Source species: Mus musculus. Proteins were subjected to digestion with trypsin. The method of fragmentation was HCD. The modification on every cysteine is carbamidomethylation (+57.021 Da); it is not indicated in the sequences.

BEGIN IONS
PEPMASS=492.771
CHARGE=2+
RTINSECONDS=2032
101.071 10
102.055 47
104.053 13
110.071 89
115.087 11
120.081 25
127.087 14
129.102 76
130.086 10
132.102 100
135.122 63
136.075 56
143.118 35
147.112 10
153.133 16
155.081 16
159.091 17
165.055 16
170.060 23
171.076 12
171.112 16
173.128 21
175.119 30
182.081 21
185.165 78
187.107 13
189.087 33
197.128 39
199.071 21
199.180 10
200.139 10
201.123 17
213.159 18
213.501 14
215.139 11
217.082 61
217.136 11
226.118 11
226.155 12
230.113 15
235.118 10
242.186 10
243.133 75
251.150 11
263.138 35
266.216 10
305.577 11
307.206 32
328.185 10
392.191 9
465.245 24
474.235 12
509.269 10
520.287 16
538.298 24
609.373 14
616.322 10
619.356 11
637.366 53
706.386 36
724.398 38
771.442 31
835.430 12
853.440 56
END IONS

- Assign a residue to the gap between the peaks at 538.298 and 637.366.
  Subtraction gives 99.068, which matches the residue mass of valine (V) (99.068).

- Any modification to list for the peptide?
  Modifications to report: none.

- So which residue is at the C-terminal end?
  L/I (leucine or isoleucine).

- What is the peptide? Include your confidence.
  1. KPAGPSVSEL (prob. 99%)

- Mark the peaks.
  y1 +L (132.10), b2 +KP (226.16), b6 (538.30), b7 +V (637.37), b8 +S (724.40), b9 +E (853.44), y2-H2O (243.13), b6-H2O (520.29), b7-H2O (619.36), b8-H2O (706.39), b9-H2O (835.43), a7 (609.37), int. PAG (226.12), int. PAGPSV (509.27), imm(E) (102.06)

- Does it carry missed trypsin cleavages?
  It has none.